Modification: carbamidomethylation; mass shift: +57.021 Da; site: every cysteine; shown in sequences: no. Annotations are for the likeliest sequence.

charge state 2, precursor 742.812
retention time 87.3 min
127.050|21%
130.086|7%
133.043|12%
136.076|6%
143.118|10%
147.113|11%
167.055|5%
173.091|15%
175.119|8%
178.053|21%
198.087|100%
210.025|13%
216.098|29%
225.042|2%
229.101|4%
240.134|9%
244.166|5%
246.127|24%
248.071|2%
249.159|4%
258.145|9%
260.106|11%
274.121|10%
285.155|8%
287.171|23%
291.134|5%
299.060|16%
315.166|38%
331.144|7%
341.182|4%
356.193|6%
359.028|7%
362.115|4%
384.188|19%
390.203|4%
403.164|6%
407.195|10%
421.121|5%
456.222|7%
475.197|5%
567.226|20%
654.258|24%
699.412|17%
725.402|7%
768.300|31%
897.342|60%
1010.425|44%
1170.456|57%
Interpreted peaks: 130.086 y1-17, 133.043 immonium C(cam), 147.113 y1, 198.087 b2-18, 216.098 b2, 246.127 int CI-28, 248.071 int SC, 258.145 y2-18, 260.106 int VC, 274.121 int CI, 287.171 a3, 315.166 b3, 331.144 int AVC, 362.115 int NSC, 403.164 int CIE, 407.195 y3, 421.121 int CME, 475.197 b4, 567.226 y4, 654.258 y5, 768.300 y6, 897.342 y7, 1010.425 y8, 1170.456 y9
Top candidate: (carb)-TAVCIENSCMEK
Est. probability: 90%
PTMs: carbamylation on the N-terminus
Formula: C57H97N17O23S3
Cleavages seen: 9 of 11
Source protein: Periostin (POSTN, Q15063)
Taxon: Homo sapiens
Precursor neutral mass: 1483.609 Da
Stretches of unproven order: T1-A2, M10-E11

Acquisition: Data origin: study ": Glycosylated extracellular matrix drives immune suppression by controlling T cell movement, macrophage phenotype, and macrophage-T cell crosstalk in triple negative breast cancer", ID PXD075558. Sample species: Homo sapiens. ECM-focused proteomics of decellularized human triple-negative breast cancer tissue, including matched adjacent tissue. The digest was prepared with trypsin. Instrument used: Q Exactive.